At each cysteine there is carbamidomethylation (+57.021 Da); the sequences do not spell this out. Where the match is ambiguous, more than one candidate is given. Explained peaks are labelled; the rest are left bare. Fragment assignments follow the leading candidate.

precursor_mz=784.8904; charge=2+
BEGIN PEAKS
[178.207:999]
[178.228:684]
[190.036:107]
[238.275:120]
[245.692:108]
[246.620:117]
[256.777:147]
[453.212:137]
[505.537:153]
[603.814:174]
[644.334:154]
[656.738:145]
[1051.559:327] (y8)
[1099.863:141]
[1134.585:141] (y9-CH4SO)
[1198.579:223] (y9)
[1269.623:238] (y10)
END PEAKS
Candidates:
1) EAVAM(ox)ESYAK(gg)ALR - 90%
Modified residues: oxidation on M5 and a diglycine remnant of ubiquitin on K10
Chemical formula: C66H109N19O23S
Precursor mass error: -0.1 ppm
Share of listed intensity explained: 23%
Cleavages seen: 3 of 12
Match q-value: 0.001
Protein match: T-complex protein 1 subunit beta (CCT2, P78371)
Protein positions: 432-444
Taxon: Homo sapiens
Order not shown by the fragments: E1-V3, E6-R13

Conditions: The analysed material came from Homo sapiens. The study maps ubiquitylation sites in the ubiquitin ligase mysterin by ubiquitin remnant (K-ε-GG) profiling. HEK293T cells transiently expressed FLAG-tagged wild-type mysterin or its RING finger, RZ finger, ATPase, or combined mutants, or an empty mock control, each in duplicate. Sample details: strain: HEK293T; material: cells; genotype: mysterin RING finger mutant (H4014N) overexpression; extract: K-ε-GG ubiquitin remnant peptide enrichment. Digestion enzyme: trypsin. MS instrument: Orbitrap Fusion Lumos | fragmentation: HCD.